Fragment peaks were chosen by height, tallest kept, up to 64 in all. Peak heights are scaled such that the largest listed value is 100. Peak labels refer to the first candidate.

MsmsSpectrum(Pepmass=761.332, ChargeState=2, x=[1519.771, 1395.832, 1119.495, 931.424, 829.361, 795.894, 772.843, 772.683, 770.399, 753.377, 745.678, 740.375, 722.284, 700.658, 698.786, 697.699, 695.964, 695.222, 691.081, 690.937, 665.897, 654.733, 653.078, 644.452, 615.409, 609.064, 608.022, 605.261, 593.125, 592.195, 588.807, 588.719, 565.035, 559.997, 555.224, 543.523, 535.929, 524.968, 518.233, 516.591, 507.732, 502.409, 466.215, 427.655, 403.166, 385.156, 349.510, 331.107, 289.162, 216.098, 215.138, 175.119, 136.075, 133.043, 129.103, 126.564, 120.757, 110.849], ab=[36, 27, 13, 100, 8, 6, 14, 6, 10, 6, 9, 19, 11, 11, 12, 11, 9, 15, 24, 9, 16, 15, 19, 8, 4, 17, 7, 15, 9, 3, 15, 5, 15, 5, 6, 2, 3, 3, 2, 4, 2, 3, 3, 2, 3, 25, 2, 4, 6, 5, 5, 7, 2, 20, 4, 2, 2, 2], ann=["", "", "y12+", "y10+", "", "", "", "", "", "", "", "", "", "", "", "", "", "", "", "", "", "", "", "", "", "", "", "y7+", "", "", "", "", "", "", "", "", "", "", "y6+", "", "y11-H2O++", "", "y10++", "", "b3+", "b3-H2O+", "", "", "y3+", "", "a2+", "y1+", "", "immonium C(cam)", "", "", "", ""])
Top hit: ELC(+57.02)STPTQSGGDGGR
Confidence: strong
Alternative assignments: none in contention
Monoisotopic mass: 1520.6525 Da | Protein: DUF676 domain-containing protein (Tb11.01.3580, Q383A9) | Protein's organism: Trypanosoma brucei | Residues whose order the peaks leave open: E1-C3, S4-T5, P6-Q8, G10-D12

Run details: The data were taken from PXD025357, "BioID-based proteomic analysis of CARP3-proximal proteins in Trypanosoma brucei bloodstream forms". Taxonomy: Trypanosoma brucei. Sample details: material: cells; time: bloodstream form. The proteins underwent trypsin digestion. Instrument of acquisition: Q Exactive. The peak lists were processed by MaxQuant, which moves fragments of known charge to their 1+ m/z.